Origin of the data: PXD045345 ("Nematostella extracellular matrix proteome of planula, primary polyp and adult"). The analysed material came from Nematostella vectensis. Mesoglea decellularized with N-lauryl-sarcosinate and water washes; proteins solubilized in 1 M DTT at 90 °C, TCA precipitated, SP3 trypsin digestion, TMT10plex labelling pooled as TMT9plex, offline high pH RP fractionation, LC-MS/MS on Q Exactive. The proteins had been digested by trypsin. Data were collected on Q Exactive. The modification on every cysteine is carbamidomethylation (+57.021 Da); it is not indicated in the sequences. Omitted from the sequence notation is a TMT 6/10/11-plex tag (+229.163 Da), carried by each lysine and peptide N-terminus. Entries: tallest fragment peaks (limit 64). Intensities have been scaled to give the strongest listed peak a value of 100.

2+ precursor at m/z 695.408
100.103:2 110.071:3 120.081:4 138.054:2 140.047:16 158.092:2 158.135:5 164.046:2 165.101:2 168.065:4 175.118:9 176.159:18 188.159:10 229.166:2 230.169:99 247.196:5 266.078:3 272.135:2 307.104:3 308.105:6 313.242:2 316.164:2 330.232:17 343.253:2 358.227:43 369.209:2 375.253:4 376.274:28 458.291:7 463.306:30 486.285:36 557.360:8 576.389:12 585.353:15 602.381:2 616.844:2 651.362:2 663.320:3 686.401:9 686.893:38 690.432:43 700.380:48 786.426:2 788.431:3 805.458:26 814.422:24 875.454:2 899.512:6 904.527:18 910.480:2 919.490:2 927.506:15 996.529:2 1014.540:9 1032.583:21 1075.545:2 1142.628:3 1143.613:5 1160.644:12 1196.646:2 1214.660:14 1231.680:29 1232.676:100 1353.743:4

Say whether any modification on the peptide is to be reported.
No modifications to list.

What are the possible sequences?
QQVDNLSK (99%)

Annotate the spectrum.
y1 = 376.274, y2 = 463.306, y3 = 576.389, y4 = 690.432, y5 = 805.458, y6 = 904.527, y7 = 1032.583, b1 = 358.227, b2 = 486.285, b3 = 585.353, b4 = 700.380, b5 = 814.422, b6 = 927.506, b7 = 1014.540, y5-NH3 = 788.431, b6-NH3 = 910.480, b7-H2O = 996.529, a1 = 330.232, a2 = 458.291, a3 = 557.360, a5 = 786.426, a6 = 899.512, parent-H2O^2 = 686.401, parent-NH3^2 = 686.893, tag ion = 230.169

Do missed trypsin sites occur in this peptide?
No missed sites.

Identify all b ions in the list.
b1, b2, b3, b4, b5, b6 and b7.

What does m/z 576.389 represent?
You are looking at y3 at m/z 576.389, which corresponds to the last 3 residues (LSK), charge 1+.